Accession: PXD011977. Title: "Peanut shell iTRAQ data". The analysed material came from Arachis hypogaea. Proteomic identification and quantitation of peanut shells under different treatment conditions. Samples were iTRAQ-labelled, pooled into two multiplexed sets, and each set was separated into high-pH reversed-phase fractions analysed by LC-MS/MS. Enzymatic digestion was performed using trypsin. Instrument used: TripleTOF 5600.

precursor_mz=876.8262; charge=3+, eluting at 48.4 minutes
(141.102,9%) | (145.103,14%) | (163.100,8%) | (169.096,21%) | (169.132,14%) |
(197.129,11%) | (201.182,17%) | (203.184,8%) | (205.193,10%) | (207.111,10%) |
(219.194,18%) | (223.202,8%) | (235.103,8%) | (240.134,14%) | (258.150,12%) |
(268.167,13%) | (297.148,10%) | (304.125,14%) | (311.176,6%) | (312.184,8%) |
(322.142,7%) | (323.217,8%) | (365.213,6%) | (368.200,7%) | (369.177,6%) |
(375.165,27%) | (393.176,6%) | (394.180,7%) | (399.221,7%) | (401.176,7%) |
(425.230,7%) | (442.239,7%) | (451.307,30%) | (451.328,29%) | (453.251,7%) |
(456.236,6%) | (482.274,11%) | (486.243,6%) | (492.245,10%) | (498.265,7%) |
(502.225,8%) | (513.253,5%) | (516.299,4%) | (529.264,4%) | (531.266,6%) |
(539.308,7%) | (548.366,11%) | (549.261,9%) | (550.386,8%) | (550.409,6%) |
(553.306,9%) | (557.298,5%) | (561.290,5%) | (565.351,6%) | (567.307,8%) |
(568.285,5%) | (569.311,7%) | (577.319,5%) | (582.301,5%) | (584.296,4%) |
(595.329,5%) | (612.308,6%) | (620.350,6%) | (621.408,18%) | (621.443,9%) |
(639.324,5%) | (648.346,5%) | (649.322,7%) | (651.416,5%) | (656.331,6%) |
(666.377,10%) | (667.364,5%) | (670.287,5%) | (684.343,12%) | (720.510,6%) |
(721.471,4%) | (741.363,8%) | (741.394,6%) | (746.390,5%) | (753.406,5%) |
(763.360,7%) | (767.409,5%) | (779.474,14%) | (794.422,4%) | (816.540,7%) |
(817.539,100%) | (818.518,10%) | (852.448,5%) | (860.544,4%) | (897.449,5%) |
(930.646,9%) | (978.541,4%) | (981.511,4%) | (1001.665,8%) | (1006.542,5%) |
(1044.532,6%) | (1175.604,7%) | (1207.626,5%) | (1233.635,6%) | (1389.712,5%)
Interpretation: SFSAVGVDPAIMGVGPAAAIPVAVK(itraq8)
Est. probability: 99%
Mods: an iTRAQ 8-plex tag on K25; Molecular formula: C113[13C]7H198N29[15N]O33S; Theoretical neutral mass: 2627.4663 Da; Share of listed intensity explained: 30%; Bond coverage: 12 of 24; Residues whose order the peaks leave open: S1-F2, P9-I11, M12-A18, P21-A23, V24-K25
Labelled peaks: 207.111: a2+; 235.103: b2+; 240.134: internal PAA; 268.167: internal PVA; 304.125: b3-H2O+; 322.142: b3+; 369.177: internal GVDP; 375.165: b4-H2O+; 393.176: b4+; 492.245: b5+; 531.266: b6-H2O+; 549.261: b6+; 550.386: y2+; 569.311: internal PAIMGV; 648.346: b7+; 763.360: b8+; 817.539: y5+; 930.646: y6+; 1001.665: y7+; 1044.532: b11+